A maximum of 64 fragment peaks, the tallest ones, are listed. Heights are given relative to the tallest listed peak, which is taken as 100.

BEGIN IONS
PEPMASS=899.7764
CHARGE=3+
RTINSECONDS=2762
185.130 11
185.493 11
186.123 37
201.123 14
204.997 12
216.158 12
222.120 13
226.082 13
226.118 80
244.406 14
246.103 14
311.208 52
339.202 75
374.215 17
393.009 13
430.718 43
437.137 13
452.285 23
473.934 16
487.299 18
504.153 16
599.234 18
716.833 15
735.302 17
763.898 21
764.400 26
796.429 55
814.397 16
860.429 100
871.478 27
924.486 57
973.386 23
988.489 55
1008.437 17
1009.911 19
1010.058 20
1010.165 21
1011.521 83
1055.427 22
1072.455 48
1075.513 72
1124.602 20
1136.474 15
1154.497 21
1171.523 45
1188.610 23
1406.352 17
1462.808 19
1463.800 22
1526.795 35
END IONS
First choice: NVQDGSEENVVPAGLISGAPM[Oxidation]ELQAR (90%)
Mods: oxidation on M21
Molecular formula: C112H185N33O42S
Theoretical neutral mass: 2696.3076 Da
Precursor error: -0.1 ppm
Bond coverage: 9 of 25
Protein match: NADH dehydrogenase [ubiquinone] iron-sulfur protein 4, mitochondrial (CTHT_0039340, G0S3Y7)
Location: 80-105
Precursor neutral mass: 2696.307 Da
Fragment ions:
- 186.123: a2+
- 226.118: int. PAG
- 339.202: int. PAGL
- 374.215: y3+
- 430.718: y7++
- 452.285: int. PAGLI
- 487.299: y4+
- 763.898: y15++
- 764.400: y15++ isotope
- 796.429: y7-CH4SO+
- 860.429: y7+
- 924.486: y9-CH4SO+
- 973.386: b9+
- 988.489: y9+
- 1011.521: y10-CH4SO+
- 1055.427: b10-NH3+
- 1072.455: b10+
- 1075.513: y10+
- 1124.602: y11-CH4SO+
- 1154.497: b11-NH3+
- 1171.523: b11+
- 1188.610: y11+
- 1462.808: y15-CH4SO+
- 1463.800: y15-CH4SO+ isotope
- 1526.795: y15+

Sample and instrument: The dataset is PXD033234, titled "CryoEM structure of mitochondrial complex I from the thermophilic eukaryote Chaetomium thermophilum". The biological source of the sample is Thermochaetoides thermophila. Sample conditions: material: purified mitochondrial complex I. Digested with trypsin. The instrument in this experiment was Orbitrap Fusion Lumos; ions were fragmented by HCD.